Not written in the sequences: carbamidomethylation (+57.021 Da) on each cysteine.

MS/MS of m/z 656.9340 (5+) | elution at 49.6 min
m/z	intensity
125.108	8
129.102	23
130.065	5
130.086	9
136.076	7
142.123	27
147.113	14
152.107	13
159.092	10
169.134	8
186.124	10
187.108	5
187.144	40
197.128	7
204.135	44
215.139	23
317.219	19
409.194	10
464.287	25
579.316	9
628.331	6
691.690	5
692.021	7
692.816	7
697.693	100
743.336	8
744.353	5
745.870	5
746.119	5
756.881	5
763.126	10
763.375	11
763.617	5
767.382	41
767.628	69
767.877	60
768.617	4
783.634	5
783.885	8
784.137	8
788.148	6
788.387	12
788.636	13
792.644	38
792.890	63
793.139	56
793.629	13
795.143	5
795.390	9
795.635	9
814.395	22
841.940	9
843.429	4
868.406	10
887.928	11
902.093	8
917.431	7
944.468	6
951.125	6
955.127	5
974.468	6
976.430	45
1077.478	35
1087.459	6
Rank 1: LTSFRPAACANHRDSRLTIFEQEN(deam)FLGK isolated at M+1 (confidence 60%) / LTSFRPAACAN(deam)HRDSRLTIFEQEN(deam)FLGK (confidence 15%)
A deamidated peptide is hard to tell from a heavier isotope of the unmodified one.
Measured neutral mass: 3279.634 Da (M+1 peak)
Ion assignments under the best match:
| m/z | ion |
|---|---|
| 697.693 | y17^3+ |
| 204.135 | y2 |
| 187.144 | a2 |
| 464.287 | y4 |
| 129.102 | y1-H2O |
| 215.139 | b2 |
| 317.219 | y3 |
| 147.113 | y1 |
| 186.124 | y2-H2O |
| 409.194 | internal HRD |
| 841.940 | y14^2+ |
| 130.086 | y1-NH3 |
| 579.316 | y5 |
| 197.128 | b2-H2O |
| 944.468 | y24^3+ |
| 187.108 | y2-NH3 |

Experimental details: Sample: Homo sapiens. Sample conditions: material: lens fiber cells; extract: urea-insoluble fraction; lens region: outer nucleus. Digestion was done with trypsin. Setup: Q Exactive, HCD.